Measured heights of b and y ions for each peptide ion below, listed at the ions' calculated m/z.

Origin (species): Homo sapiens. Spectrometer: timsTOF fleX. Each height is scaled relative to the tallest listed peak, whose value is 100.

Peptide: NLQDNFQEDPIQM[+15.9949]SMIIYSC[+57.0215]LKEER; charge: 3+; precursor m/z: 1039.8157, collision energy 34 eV
599.300	94	y9(2+)
655.842	100	y10(2+)
732.331	55	b6
860.390	66	b7
902.426	64	y14(2+)
921.446	24	y7
958.968	58	y15(2+)
989.432	37	b8
1007.494	57	y16(2+)
1065.007	92	y17(2+)
1104.459	11	b9
1129.529	23	y18(2+)
1193.558	98	y19(2+)
1442.655	59	b12
1445.656	12	y23(2+)

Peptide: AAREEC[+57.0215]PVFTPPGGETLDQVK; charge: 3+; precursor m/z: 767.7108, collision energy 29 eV
522.272	84	y10(2+)
530.748	56	b9(2+)
570.798	93	y11(2+)
581.271	100	b10(2+)
621.322	73	y12(2+)
717.298	50	b6
913.420	38	b8
1043.537	20	y10
1060.488	36	b9
1078.010	51	b20(2+)
1140.589	56	y11
1161.536	56	b10
1241.637	24	y12
1388.706	32	y13

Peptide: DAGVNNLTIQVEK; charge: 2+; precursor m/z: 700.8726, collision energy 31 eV
457.204	83	b5
503.282	61	y4
571.247	97	b6
616.366	42	y5
684.331	100	b7
717.414	29	y6
785.379	27	b8
830.498	47	y7
944.541	35	y8
1026.521	42	b10
1058.584	35	y9

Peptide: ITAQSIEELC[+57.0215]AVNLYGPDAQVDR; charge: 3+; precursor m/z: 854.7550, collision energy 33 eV
352.172	55	y6(2+)
389.214	44	y3
400.698	89	y7(2+)
414.235	24	b4
429.209	61	y8(2+)
510.741	31	y9(2+)
517.273	48	y4
567.283	37	y10(2+)
588.310	44	y5
614.351	53	b6
624.304	29	y11(2+)
673.839	56	y12(2+)
743.393	16	b7
800.390	34	y7
845.914	44	y15(2+)
857.411	62	y8
872.436	33	b8
985.520	44	b9
1020.474	100	y9
1133.559	20	y10
1145.551	36	b10
1216.588	38	b11
1225.087	34	y22(2+)
1247.601	19	y11
1315.656	31	b12
1346.670	6	y12
1429.699	41	b13
1542.783	9	b14

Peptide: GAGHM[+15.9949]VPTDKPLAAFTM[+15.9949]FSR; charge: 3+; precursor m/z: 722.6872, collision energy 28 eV
323.146	59	b4
470.182	59	b5
554.266	89	b11(2+)
556.255	13	y4
569.250	66	b6
578.795	48	y10(2+)
610.808	89	b12(2+)
646.327	89	b13(2+)
657.302	76	y5
666.303	46	b7
799.406	86	y14(2+)
804.371	49	y6
848.940	100	y15(2+)
875.408	65	y7
882.377	42	b9
946.445	57	y8
1010.472	63	b10
1156.582	76	y10

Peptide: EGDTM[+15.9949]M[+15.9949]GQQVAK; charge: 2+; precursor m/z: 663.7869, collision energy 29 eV
317.218	74	y3
550.181	41	b5
573.336	45	y5
630.357	25	y6
754.238	38	b7
777.392	100	y7
882.297	67	b8
924.428	52	y8
1010.355	12	b9
1109.424	45	b10
1180.461	12	b11

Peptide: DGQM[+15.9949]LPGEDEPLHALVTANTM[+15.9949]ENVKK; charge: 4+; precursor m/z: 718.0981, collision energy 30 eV
301.114	100	b3
448.150	97	b4
561.234	33	b5
979.488	11	y8
1106.549	56	y20(2+)
1151.573	39	y10
1155.076	54	y21(2+)

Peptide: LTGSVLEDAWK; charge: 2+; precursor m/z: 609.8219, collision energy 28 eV
458.261	18	b5
519.256	35	y4
648.299	81	y5
700.388	34	b7
761.383	68	y6
860.451	100	y7
947.483	37	y8
1004.505	29	y9
1072.531	18	b10
1105.552	26	y10